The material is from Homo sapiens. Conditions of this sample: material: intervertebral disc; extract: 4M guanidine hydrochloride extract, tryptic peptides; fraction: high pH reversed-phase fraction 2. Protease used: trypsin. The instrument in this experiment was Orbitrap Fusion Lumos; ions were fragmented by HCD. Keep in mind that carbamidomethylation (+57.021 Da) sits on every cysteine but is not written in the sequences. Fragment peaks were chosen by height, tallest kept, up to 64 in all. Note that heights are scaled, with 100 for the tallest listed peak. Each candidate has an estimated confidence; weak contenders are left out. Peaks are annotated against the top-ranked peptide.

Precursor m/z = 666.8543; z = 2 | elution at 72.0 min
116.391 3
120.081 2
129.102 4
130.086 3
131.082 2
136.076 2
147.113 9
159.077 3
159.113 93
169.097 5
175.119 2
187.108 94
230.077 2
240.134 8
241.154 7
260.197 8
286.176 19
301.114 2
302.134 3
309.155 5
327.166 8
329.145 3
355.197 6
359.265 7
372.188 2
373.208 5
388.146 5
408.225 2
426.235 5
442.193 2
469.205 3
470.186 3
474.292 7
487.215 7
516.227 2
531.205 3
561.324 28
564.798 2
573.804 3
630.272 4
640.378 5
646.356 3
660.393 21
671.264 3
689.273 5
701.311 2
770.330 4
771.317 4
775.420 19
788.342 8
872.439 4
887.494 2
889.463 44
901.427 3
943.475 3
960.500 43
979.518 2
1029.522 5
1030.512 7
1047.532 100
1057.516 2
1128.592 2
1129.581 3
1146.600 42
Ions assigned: y1 +K = 147.113 | y2 +I = 260.197 | y3 +V = 359.265 | y4 +D = 474.292 | y5 +S = 561.324 | y6 +V = 660.393 | y7 +D = 775.420 | y8 +N = 889.463 | y9 +A = 960.500 | y10 +S = 1047.532 | y11 +V = 1146.600 | y11++ = 573.804 | b2 +SV = 187.108 | b3 +V = 286.176 | b4 +S = 373.208 | y1-H2O = 129.102 | y1-NH3 = 130.086 | y8-NH3 = 872.439 | y9-NH3 = 943.475 | y10-H2O = 1029.522 | y10-NH3 = 1030.512 | y11-H2O = 1128.592 | y11-NH3 = 1129.581 | y11-H2O++ = 564.798 | b2-H2O = 169.097 | b4-H2O = 355.197 | b5-H2O = 426.235 | a2 = 159.113 | SA-CO internal = 131.082 | SA internal = 159.077 | ND internal = 230.077 | AND internal = 301.114 | DVS internal = 302.134 | NDV internal = 329.145 | VSAN internal = 372.188 | SAND internal = 388.146
Plausible peptides: {"SVVSANDVSDVIK": 0.99}
Calculated monoisotopic mass: 1331.6933 Da; Error: +0.6 ppm; Bond coverage: 11 of 12; Observed mass: 1331.694 Da; Peptide ends: one end was not made by the enzyme